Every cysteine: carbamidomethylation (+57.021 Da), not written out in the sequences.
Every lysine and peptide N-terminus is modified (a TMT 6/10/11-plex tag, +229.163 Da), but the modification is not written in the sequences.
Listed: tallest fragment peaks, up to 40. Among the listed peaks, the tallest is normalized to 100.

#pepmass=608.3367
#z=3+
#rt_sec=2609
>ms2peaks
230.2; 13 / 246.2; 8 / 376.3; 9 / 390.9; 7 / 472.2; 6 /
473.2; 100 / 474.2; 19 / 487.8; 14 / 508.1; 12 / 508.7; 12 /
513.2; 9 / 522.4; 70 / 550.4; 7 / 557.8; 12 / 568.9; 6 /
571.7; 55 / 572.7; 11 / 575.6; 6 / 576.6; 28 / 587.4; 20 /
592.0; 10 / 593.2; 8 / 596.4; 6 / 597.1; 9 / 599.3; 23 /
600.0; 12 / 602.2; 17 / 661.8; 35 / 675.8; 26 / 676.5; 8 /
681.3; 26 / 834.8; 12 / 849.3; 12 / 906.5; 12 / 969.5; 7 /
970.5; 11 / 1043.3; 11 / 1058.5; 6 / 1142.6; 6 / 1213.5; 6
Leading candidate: NQFTEGHVAHPK
P(correct): 99%
Elemental formula: C76[13C]8H129N21[15N]2O22 | Backbone bonds with an ion: 8 of 11 | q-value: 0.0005 | Source protein: Ribosomal protein L37 (PAPYR_5387, A0ABQ8UJ75) | Order not shown by the fragments: N1-Q2, F3-E5
Assigned peaks:
mz,ion
376.3,y1
390.9,y5 2+
472.2,b2
473.2,y2
474.2,y2 13C
487.8,y7 2+
513.2,b7-H2O 2+
522.4,b7 2+
571.7,b8 2+
675.8,b10 2+
676.5,y10 2+
681.3,y4
849.3,b5
906.5,b6
1043.3,b7
1142.6,b8
1213.5,b9

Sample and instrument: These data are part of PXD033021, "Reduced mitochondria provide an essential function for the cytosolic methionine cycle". The sample derives from Paratrimastix pyriformis. Conditions of this sample: material: cells; tmt channels: differential centrifugation subcellular fractions (LOPIT). Enzyme used for proteolysis: trypsin. Mass spectrometer: Orbitrap Fusion. Fragmentation method: CID. Fragment masses are of low resolution, good to about 0.5 m/z.